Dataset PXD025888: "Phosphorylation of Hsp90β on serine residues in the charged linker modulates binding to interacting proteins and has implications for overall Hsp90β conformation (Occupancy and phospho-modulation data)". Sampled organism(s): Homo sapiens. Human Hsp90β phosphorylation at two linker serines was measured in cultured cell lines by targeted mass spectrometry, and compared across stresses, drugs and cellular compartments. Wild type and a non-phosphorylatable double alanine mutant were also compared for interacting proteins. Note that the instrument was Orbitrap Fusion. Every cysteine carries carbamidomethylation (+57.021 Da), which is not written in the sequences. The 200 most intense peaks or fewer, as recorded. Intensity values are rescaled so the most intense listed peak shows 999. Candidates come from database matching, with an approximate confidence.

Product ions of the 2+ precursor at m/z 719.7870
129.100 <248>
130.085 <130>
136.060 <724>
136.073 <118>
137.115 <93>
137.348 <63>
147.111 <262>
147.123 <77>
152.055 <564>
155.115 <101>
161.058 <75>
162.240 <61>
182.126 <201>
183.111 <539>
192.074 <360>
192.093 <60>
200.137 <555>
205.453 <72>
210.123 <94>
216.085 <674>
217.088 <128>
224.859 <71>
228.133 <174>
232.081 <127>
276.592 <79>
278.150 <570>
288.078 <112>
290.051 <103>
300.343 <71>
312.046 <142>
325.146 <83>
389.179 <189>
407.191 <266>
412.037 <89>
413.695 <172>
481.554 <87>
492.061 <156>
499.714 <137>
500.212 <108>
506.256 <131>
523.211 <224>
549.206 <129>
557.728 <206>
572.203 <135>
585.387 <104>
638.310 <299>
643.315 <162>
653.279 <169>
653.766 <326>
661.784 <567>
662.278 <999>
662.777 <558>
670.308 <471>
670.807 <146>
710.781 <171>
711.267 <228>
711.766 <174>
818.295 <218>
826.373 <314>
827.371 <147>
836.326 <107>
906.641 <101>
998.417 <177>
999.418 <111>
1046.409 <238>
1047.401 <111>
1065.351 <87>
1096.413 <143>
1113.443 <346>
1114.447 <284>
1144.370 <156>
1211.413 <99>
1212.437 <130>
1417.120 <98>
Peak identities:
y1-H2O+	129.100
y1-NH3+	130.085
y1+	147.111
a2+	200.137
b2-H2O+	210.123
b2+	228.133
y2+	278.150
internal DGD	288.078
b3-H2O+	325.146
y3-H2O+	389.179
y3+	407.191
y7-H3PO4++	413.695
y9-H3PO4++	499.714
y9-H3PO4++ 13C	500.212
y4+	506.256
b10-H2O++	572.203
y5+	643.315
prec-H2O++	710.781
prec-NH3++	711.267
prec-NH3++ 13C	711.766
y7-H3PO4+	826.373
y7-H3PO4+ 13C	827.371
y9-H3PO4+	998.417
y9-H3PO4+ 13C	999.418
y9+	1096.413
y10-H3PO4+	1113.443
y10-H3PO4+ 13C	1114.447
b10-NH3+	1144.370
y10+	1211.413
Ranking:
  QVDGDNS[Phospho]HVEMK [99%]
Mods: phosphorylation on S7; Calculated monoisotopic mass: 1437.5596 Da; Bonds covered: 7 of 11; Source protein: Transferrin receptor protein 1 (TFRC, P02786); Neutral mass: 1437.559 Da; Residues the ladder does not order: Q1-V2, G4-S7